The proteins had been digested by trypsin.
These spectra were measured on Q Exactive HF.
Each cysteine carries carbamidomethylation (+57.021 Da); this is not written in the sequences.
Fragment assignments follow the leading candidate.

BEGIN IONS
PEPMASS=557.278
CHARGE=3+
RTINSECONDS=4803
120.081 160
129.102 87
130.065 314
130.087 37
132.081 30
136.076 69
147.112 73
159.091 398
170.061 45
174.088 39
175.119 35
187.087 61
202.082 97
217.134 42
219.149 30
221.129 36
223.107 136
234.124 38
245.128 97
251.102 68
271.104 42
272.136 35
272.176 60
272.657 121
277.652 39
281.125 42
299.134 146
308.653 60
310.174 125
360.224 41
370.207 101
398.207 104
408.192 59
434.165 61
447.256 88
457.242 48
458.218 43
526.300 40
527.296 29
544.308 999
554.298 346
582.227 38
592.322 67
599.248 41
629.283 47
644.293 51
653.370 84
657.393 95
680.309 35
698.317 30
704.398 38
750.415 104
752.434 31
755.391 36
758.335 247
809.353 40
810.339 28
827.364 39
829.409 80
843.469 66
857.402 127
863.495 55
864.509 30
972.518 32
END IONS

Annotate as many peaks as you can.
y(1) +K 147.11
y(3) +NV 360.22
y(4) +S 447.26
y(5) +P 544.31
y(5)^2 272.66
y(6) +I 657.39
y(7) +W 843.47
y(8) +E 972.52
b(2) +NS 202.08
b(5) +SYF 599.25
b(6) +V 698.32
b(7) +E 827.36
y(1)-18 129.10
y(1)-17 130.09
y(5)-18 526.30
y(9)-18^2 527.30
b(3)-18 271.10
b(4)-18 434.17
b(6)-18 680.31
b(7)-18 809.35
b(7)-17 810.34
a(2) 174.09
int SY-28 223.11
int SY 251.10
int PSN-18 281.13
int PSN 299.13
imm. F 120.08
imm. Y 136.08
imm. W 159.09

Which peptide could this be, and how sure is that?
NSSYFVEWIPSNVK
How sure: confident

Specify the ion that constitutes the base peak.
At m/z 544.308 the ion is y(5), which denotes the last 5 residues (PSNVK), charge 1+.

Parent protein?
Tubulin beta chain (100114292, A0A7M7G7H9), residues 337 to 350.

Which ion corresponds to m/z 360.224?
m/z: 360.224 | Ion: y(3) | Description: the last 3 residues (NVK), charge 1+